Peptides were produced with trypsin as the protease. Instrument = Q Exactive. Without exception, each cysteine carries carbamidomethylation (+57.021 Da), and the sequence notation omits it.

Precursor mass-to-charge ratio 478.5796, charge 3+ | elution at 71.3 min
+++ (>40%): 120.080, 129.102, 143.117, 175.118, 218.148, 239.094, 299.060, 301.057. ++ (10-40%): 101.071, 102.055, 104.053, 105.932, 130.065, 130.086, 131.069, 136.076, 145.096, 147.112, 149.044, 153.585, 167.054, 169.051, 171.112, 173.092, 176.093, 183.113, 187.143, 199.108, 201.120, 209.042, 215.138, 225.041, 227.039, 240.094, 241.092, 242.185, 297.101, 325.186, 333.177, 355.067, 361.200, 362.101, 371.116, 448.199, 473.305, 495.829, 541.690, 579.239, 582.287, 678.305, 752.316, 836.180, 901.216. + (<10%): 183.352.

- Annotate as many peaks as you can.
  101.071 is imm. Q; 104.053 is imm. M; 129.102 is y1-H2O; 130.086 is y1-NH3; 143.117 is a2; 147.112 is y1; 171.112 is b2; 201.120 is y2-NH3; 218.148 is y2; 325.186 is b4-H2O; 333.177 is y3; 362.101 is internal MDD; 448.199 is y4; 579.239 is y5; 678.305 is y6

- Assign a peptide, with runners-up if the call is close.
  GLATITAQVMDDAK - firm

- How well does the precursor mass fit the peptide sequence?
  Error in ppm: -4.3 (calculated m/z 478.5817).

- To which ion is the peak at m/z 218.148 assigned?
  At m/z 218.148 the ion is y2, which denotes the last 2 residues (AK), charge 1+.

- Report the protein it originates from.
  Light-independent protochlorophyllide reductase subunit B-like C-terminal domain-containing protein (NITMOv2_0340, A0A0K2G743), residues 230 to 243.